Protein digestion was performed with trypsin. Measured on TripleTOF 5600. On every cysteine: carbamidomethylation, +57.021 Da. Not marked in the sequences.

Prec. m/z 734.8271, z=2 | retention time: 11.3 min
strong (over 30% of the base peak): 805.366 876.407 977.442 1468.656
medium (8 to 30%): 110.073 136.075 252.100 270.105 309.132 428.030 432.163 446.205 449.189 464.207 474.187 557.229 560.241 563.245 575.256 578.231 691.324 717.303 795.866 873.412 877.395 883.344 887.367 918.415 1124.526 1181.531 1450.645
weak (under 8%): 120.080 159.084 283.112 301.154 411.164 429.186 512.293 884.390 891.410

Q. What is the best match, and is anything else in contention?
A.
* EGTGFTANLECNR, probability 99%

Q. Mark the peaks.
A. 120.080: F immonium | 270.105: b(3)-H2O | 432.163: y(3)-NH3 | 449.189: y(3) | 575.256: b(6)-H2O | 578.231: y(4) | 691.324: y(5) | 805.366: y(6) | 873.412: b(9)-H2O | 876.407: y(7) | 891.410: b(9) | 977.442: y(8) | 1124.526: y(9) | 1181.531: y(10)